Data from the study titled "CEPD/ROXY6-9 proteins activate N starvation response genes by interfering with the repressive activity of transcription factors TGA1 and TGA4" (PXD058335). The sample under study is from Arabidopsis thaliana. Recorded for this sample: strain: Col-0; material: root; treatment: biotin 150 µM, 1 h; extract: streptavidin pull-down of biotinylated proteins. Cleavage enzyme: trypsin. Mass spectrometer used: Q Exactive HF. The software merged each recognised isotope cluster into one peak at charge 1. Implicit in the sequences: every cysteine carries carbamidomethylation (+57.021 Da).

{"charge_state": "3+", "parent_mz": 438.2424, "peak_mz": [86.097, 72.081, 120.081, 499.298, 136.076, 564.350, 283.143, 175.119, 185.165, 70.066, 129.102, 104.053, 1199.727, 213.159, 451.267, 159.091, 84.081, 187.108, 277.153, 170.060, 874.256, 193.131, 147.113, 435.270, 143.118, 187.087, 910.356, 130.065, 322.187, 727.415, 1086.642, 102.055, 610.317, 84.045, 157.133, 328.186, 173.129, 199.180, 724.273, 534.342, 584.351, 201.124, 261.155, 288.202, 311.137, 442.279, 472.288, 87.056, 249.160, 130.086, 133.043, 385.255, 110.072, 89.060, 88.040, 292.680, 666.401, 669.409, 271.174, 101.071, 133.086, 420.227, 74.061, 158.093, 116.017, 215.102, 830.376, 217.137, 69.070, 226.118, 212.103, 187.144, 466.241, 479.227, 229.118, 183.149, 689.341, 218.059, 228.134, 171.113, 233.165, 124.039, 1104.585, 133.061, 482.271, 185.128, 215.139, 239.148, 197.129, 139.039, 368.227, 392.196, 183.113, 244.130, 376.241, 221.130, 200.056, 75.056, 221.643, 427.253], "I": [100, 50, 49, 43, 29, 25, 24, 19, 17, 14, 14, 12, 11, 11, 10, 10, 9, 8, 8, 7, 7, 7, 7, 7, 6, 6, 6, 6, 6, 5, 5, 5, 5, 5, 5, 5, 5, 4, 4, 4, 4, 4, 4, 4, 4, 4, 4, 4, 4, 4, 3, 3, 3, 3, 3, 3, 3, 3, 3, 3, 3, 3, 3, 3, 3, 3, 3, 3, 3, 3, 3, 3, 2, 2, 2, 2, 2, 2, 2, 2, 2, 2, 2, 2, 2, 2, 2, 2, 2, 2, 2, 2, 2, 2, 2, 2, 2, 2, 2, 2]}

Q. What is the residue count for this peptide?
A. The peptide is 13 residues long.

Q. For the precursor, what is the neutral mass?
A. M = (m/z − 1.00728) × 3 = 1311.705 Da.

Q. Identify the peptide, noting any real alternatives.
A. VLDVGCGIGGPLR
Confidence in the match: near certain

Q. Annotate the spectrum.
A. immonium P (70.066); immonium V (72.081); immonium L/I (86.097); immonium D (88.040); immonium C(cam) (133.043); y1-NH3+ (158.093); y1+ (175.119); a2+ (185.165); y3++ (193.131); internal GGP (212.103); b2+ (213.159); y4++ (221.643); internal GIG (228.134); y2-NH3+ (271.174); y2+ (288.202); b3+ (328.186); y3-NH3+ (368.227); y3+ (385.255); b4+ (427.253); y4+ (442.279); y5-NH3+ (482.271); y5+ (499.298); y7+ (669.409)

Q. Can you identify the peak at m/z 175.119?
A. You are looking at y1+ at m/z 175.119, which corresponds to the last residue (R), charge 1+.